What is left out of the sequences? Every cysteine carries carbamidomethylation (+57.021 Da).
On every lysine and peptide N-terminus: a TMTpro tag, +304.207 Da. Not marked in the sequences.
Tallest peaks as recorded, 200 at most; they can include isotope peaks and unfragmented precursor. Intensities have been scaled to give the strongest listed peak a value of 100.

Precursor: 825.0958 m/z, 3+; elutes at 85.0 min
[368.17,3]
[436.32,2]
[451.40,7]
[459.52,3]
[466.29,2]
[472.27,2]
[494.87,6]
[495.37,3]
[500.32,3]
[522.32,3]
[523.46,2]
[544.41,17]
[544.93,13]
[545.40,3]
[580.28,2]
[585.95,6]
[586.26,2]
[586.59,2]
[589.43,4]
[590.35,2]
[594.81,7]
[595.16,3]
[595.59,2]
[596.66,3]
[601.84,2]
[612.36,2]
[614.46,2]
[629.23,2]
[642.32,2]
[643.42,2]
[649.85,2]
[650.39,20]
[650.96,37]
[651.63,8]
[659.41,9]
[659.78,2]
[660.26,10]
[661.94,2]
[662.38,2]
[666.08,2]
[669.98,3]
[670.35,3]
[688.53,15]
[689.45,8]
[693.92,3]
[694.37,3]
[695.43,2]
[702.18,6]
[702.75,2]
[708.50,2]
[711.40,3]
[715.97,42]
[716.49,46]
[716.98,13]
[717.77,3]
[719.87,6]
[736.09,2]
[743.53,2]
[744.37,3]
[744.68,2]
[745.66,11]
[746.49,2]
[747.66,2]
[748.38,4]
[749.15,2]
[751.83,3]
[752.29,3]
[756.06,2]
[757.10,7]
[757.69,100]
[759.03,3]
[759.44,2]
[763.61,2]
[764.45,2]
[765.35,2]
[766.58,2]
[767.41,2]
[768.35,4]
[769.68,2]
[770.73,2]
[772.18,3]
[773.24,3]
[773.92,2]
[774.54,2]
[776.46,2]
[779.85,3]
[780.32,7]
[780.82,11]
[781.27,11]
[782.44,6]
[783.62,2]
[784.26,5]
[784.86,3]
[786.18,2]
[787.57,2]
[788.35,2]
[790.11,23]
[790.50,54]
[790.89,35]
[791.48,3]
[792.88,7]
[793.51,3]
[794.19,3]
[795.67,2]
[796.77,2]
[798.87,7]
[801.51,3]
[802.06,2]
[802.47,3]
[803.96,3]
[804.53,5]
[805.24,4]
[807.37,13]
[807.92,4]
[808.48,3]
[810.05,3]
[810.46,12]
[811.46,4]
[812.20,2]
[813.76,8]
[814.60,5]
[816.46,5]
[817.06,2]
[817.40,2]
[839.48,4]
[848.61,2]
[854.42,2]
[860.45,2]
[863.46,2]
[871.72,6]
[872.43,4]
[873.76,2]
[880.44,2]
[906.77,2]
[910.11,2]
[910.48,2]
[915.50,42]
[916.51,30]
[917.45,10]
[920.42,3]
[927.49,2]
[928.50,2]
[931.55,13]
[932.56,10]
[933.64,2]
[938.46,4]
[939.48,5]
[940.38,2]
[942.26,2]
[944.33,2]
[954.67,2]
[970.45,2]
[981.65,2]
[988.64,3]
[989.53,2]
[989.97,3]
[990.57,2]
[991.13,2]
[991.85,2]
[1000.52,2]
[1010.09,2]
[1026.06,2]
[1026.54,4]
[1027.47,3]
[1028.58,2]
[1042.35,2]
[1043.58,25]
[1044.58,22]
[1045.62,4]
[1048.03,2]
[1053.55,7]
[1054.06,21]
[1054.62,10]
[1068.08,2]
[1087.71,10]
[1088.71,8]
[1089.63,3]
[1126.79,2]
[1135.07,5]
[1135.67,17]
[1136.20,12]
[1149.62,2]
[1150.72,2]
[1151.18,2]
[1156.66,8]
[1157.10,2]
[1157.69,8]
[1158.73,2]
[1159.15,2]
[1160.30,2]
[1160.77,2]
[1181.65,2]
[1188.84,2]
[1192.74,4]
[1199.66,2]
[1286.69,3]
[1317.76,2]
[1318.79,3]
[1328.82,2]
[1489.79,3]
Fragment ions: 368.17 y3+ +YVS; 915.50 y9+; 1043.58 y10+ +Q; 1156.66 y11+ +I; 589.43 b3+ +GNI; 688.53 b4+ +V; 745.66 b5+ +G; 931.55 b6+ +W; 988.64 b7+ +G; 1087.71 b8+ +V; 544.41 b8++; 1188.84 b9+ +T; 1317.76 b10+ +E; 659.41 b10++; 715.97 b11++ +I; 650.39 b10-H2O++; 689.45 b4+ 13C; 746.49 b5+ 13C; 916.51 y9+ 13C; 932.56 b6+ 13C; 1088.71 b8+ 13C
Possible sequences:
1. GNIVGWGVTEIQPHGGAQYVS	99%
Mods: only the fixed ones | Chemical formula: C105[13C]7H170N28[15N]2O33 | Calculated monoisotopic mass: 2472.2722 Da | Precursor mass error: -2.7 ppm | Intensity explained: 23% | Protein match: Pentraxin-related protein PTX3 (PTX3, P26022) | Residues: 361-381 | Species: Homo sapiens | Measured neutral mass: 2472.266 Da | Residues whose order the peaks leave open: G1-I3, P13-Q18, Y19-S21

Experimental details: Species: Homo sapiens. OOPS (AGPC phase partition) interfaces and inputs solubilised in RapiGest, reduced, alkylated, trypsin digested, TMTpro labelled, high-pH reverse-phase fractionated; nano-LC C18 on Orbitrap Eclipse, DDA with TMT MS2/MS3. Sample details: material: cultured cells; extract: OOPS interface (RNA-bound proteins); mixed conditions: mesothelioma patient-derived cell lines 7T, 8T, 13T and healthy primary control cells. The digestion used trypsin. Fragment ions were generated by CID. Expect fragment mass errors of up to 0.5 m/z.